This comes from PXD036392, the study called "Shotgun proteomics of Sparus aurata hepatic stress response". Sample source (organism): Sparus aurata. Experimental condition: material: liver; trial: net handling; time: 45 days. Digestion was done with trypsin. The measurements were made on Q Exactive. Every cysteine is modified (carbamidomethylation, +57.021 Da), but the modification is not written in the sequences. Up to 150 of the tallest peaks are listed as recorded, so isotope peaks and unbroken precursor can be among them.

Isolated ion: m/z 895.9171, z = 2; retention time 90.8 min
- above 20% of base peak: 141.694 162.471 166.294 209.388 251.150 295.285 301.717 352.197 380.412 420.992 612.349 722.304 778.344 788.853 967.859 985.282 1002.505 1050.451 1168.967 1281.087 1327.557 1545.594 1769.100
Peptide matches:
  TIHLFENVDAAMCNR (very likely, 90%)
PTMs: only the fixed ones | Molecular formula: C75H119N23O24S2 | Calculated monoisotopic mass: 1789.8240 Da | Explained intensity: 29% | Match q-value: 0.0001 | Precursor neutral mass: 1789.820 Da
Peaks accounted for: b3 = 352.197, b5 = 612.349, y6 = 722.304, y13++ = 788.853, y9 = 1050.451